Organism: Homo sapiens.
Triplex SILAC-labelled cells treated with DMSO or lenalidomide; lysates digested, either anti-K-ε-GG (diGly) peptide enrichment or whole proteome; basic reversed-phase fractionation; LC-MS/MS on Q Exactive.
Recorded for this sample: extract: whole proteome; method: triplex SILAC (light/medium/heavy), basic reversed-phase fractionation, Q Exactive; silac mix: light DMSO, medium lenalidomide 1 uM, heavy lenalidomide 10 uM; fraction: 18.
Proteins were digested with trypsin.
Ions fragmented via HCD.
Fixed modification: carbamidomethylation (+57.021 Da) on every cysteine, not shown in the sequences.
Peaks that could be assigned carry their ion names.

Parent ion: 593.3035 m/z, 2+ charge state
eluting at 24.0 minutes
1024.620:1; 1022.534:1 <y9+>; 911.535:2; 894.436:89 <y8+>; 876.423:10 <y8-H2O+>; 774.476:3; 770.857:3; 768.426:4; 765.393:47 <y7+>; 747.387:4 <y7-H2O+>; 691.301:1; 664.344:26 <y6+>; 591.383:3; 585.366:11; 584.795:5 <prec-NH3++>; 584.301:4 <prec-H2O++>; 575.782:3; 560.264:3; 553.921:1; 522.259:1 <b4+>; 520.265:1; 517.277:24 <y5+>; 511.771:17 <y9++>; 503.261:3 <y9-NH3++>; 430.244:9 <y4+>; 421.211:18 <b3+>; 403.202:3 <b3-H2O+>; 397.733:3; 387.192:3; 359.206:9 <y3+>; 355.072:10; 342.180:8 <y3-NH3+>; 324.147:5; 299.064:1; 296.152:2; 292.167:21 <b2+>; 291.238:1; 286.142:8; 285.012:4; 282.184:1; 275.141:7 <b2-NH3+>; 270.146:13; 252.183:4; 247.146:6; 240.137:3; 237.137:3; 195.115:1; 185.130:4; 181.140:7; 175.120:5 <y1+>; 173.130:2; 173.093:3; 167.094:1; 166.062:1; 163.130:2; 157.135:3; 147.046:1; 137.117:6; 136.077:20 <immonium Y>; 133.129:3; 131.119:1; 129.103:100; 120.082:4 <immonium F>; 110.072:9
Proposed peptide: YKETFSAPSR
Assignment confidence: confident
Runners-up: nothing close
Calculated monoisotopic mass: 1184.5826 Da
Precursor error: +8.3 ppm
Cleavages seen: 8 of 9
Observed mass: 1184.592 Da
Stretches of unproven order: P8-S9